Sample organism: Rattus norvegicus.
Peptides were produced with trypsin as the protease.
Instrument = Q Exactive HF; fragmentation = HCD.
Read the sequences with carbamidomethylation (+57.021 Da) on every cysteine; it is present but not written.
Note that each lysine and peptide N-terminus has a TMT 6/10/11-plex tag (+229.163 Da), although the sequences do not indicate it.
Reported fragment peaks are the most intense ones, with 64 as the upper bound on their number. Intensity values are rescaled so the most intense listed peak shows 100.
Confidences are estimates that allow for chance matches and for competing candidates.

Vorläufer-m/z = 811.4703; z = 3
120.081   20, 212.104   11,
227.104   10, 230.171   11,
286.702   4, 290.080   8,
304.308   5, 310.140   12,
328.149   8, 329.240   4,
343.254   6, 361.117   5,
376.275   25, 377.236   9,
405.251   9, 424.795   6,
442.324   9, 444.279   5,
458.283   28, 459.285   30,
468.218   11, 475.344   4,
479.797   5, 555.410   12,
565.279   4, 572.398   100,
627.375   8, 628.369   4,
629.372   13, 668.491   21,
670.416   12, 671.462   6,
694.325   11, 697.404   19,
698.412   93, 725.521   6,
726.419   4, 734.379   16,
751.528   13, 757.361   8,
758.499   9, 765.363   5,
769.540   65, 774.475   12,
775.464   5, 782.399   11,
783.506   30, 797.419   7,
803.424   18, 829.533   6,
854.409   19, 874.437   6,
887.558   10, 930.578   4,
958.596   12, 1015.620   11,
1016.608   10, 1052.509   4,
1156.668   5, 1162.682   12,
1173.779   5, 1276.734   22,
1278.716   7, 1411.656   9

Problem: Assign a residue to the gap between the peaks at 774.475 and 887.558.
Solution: The gap is 113.083, which matches leucine or isoleucine (L/I), residue mass 113.084.

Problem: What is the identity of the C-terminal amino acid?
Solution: Lysine, written K.

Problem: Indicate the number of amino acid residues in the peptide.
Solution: 19 amino acid residues.

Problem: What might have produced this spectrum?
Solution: FLLGNLAGFNPETASVPVK, probability 0.99

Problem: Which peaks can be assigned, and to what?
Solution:
| m/z | ion |
|---|---|
| 376.275 | y1 |
| 475.344 | y2 |
| 572.398 | y3 |
| 286.702 | y3^2+ |
| 671.462 | y4 |
| 758.499 | y5 |
| 829.533 | y6 |
| 930.578 | y7 |
| 1156.668 | y9 |
| 377.236 | b1 |
| 774.475 | b5 |
| 887.558 | b6 |
| 958.596 | b7 |
| 1015.620 | b8 |
| 1162.682 | b9 |
| 1276.734 | b10 |
| 310.140 | int(PET-18) |
| 328.149 | int(PET) |
| 120.081 | immonium F |
| 230.171 | intact tag |